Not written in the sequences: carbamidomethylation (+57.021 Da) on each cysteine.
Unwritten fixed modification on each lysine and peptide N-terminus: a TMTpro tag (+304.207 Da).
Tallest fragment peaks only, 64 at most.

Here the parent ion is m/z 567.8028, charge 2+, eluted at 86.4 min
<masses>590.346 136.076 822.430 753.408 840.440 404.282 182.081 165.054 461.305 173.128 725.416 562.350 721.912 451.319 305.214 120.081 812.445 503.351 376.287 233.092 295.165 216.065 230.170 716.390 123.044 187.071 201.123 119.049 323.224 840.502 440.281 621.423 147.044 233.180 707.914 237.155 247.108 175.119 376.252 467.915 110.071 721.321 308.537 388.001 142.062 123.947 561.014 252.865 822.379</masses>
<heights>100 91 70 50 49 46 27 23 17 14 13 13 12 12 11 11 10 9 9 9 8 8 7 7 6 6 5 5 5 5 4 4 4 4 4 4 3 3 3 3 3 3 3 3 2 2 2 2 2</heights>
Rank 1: VGEYSLY - near certain
Modified residues: only the fixed ones
Elemental formula: C47[13C]7H80N8[15N]2O16
Monoisotopic mass: 1133.5929 Da
Mass error: -1.7 ppm
Backbone bonds with an ion: 6 of 6
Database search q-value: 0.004
Specificity: one end was not made by the enzyme
Fragment annotation:
- 182.08: y1 +Y
- 295.17: y2 +L
- 404.28: b1 +V
- 461.31: b2 +G
- 590.35: b3 +E
- 753.41: b4 +Y
- 840.44: b5 +S
- 822.43: b5-H2O
- 376.29: a1
- 562.35: a3
- 725.42: a4
- 812.45: a5
- 173.13: int SL-CO
- 187.07: int GE
- 201.12: int SL
- 136.08: imm. Y
- 305.21: tag ion

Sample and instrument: Species sampled: Homo sapiens. Protease used: trypsin. Acquired on Orbitrap Exploris 480 with HCD.